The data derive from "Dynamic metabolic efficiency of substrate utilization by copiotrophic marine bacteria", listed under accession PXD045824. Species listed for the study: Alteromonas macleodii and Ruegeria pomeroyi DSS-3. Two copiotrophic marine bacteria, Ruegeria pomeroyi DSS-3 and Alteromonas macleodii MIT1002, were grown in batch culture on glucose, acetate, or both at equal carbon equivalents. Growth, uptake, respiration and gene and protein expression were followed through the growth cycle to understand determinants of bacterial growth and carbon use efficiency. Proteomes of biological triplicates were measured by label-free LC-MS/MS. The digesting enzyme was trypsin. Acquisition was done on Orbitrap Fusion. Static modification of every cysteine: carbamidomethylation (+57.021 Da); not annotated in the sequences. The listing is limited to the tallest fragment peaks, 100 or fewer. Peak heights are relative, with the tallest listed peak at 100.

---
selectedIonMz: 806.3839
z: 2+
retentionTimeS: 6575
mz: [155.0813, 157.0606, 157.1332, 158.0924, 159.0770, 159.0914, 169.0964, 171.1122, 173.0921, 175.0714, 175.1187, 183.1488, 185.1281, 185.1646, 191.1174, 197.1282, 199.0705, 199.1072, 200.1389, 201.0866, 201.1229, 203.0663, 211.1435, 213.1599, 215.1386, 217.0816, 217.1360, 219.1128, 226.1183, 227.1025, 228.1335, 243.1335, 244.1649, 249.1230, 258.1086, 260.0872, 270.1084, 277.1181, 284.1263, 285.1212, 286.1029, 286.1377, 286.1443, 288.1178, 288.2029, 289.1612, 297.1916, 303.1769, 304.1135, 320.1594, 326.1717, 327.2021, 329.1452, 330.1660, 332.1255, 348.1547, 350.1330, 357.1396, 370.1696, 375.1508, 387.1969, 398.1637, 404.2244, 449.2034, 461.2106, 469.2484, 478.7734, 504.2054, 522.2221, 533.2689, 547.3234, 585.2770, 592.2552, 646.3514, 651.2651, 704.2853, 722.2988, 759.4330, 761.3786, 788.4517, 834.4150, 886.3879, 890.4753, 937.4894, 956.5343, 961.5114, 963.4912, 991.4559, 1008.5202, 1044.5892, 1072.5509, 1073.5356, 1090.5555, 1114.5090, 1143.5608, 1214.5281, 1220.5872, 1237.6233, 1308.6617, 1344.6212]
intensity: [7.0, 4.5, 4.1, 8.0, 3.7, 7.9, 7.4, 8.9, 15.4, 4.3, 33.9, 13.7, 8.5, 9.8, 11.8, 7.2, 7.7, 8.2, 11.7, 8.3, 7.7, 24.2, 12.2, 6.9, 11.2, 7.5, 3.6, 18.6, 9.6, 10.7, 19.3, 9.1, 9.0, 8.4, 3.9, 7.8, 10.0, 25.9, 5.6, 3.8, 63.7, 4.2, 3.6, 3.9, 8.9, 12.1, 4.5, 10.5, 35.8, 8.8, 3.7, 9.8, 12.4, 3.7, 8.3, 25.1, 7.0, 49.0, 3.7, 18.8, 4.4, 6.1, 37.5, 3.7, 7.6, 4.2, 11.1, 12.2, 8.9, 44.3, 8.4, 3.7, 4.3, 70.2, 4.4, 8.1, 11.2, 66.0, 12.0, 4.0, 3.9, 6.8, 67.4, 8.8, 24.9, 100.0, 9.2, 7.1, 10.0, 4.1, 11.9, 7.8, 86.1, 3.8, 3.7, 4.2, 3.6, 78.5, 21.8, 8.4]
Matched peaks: {"y1": 175.1187, "y2": 303.1769, "y3": 404.2244, "y4": 533.2689, "y5": 646.3514, "y6": 759.4330, "y7": 890.4753, "y8": 961.5114, "y9": 1090.5555, "y10": 1237.6233, "y11": 1308.6617, "b2": 203.0663, "b3": 304.1135, "b4": 375.1508, "b5": 522.2221, "b6": 651.2651, "b7": 722.2988, "y1-NH3": 158.0924, "y3-NH3": 387.1969, "y9-H2O": 1072.5509, "y9-NH3": 1073.5356, "y10-NH3": 1220.5872, "b3-H2O": 286.1029, "b4-H2O": 357.1396, "b5-H2O": 504.2054, "b7-H2O": 704.2853, "a2": 175.0714, "int(TA-H2O)": 155.0813, "int(TA)": 173.0921, "int(AF-CO)": 191.1174, "int(DT-H2O)": 199.0705, "int(EA)": 201.0866, "int(LE-CO)": 215.1386, "int(DT)": 217.0816, "int(AF)": 219.1128, "int(LE)": 243.1335, "int(FE-CO)": 249.1230, "int(DTA-H2O)": 270.1084, "int(FE)": 277.1181, "int(DTA)": 288.1178, "int(TAF)": 320.1594, "int(EAM)": 332.1255, "int(AFE)": 348.1547, "int(TAFE)": 449.2034}
Call: SDTAFEAMILETQR, 99%
Modifications: none; Elemental formula: C68H110N18O25S; Error: -4.8 ppm; Bonds covered: 12 of 13; Protein: Uncharacterized protein (SPO3325, Q5LN87); Protein's organism: Ruegeria pomeroyi; Precursor neutral mass: 1610.753 Da; Order not fixed by the main ion series: S1-D2